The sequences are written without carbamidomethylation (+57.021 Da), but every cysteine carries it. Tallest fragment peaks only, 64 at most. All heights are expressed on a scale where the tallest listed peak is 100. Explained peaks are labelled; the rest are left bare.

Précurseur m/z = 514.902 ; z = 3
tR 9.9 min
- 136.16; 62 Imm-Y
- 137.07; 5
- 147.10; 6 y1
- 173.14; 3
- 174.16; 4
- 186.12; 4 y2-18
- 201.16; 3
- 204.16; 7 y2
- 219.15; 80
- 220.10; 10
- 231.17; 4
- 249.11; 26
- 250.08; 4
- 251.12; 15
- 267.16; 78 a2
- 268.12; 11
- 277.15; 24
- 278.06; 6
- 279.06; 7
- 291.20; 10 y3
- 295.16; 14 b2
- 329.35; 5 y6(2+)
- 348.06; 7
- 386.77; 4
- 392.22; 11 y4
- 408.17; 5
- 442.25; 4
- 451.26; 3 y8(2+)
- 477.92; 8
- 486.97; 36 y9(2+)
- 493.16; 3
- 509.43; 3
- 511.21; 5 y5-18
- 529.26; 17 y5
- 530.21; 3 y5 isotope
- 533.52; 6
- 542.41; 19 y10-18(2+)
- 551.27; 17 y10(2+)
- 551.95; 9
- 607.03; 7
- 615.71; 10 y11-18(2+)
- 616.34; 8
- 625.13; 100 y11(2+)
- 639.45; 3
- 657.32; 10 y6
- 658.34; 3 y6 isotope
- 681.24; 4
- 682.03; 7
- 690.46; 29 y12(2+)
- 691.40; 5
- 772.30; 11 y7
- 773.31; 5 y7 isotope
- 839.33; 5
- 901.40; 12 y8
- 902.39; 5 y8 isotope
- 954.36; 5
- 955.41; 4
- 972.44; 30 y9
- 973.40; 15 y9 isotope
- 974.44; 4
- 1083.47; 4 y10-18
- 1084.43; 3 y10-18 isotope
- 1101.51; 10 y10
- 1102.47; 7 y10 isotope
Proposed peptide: YMFEAEDKHTSGK (prob. 99%)
Modifications: none; Formula: C67H99N17O23S; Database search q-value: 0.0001; Protein: Titin (TTN, Q8WZ42); Residues: 12836-12848; Protein's organism: Homo sapiens; Stretches of unproven order: none

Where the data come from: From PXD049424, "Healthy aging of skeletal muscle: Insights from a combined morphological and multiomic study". The sample originates from Homo sapiens. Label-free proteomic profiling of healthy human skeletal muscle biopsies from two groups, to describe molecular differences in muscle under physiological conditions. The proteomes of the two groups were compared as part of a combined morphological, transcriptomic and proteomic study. Experimental condition: material: skeletal muscle biopsy; clinical group: healthy (no neuromuscular disorder); extract: whole tissue protein lysate, tryptic digest. Digested with trypsin. Which instrument and fragmentation? Orbitrap Fusion Lumos and HCD. Expect fragment mass errors of up to 0.5 m/z.